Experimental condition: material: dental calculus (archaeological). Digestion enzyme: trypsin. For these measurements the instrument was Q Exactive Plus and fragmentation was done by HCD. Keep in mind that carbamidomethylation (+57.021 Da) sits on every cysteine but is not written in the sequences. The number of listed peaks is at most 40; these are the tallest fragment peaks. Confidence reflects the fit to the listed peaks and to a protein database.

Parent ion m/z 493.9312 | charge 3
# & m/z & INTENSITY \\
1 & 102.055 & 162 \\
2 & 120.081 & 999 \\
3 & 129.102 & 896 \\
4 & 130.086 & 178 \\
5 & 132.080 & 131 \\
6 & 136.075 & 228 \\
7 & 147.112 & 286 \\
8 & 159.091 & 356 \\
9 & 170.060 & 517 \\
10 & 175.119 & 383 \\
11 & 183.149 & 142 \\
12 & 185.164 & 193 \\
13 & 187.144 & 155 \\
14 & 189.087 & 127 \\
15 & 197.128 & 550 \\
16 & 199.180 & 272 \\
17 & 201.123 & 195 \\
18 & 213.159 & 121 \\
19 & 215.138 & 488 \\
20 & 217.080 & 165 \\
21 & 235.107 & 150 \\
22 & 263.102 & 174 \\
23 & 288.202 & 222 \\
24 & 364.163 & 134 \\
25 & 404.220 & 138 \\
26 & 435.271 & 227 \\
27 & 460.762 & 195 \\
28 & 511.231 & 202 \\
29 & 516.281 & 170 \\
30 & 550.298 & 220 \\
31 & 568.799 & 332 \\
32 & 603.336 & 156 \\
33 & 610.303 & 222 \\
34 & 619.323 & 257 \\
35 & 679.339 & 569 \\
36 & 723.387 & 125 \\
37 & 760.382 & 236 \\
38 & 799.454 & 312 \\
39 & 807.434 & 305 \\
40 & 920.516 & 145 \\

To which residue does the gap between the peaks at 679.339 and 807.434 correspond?
The interval measures 128.095 and matches lysine (K), residue mass 128.095.

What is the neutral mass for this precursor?
Subtract 1.00728 from the m/z and multiply the result by 3: 1478.772 Da.

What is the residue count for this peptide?
Peptide length = 12 residues.

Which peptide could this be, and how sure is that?
1. ELTSELKEN[Deamidated]FIR 90%

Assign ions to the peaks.
y1 = 175.119; y2 = 288.202; y3 = 435.271; y4 = 550.298; y5 = 679.339; y6 = 807.434; y6^2 = 404.220; y7 = 920.516; y7^2 = 460.762; y9^2 = 568.799; y10^2 = 619.323; y8-H2O^2 = 516.281; a1 = 102.055; a2 = 215.138; int TS = 189.087; int SE = 217.080; int N[Deamidated]F-CO = 235.107; int N[Deamidated]F = 263.102; imm. F = 120.081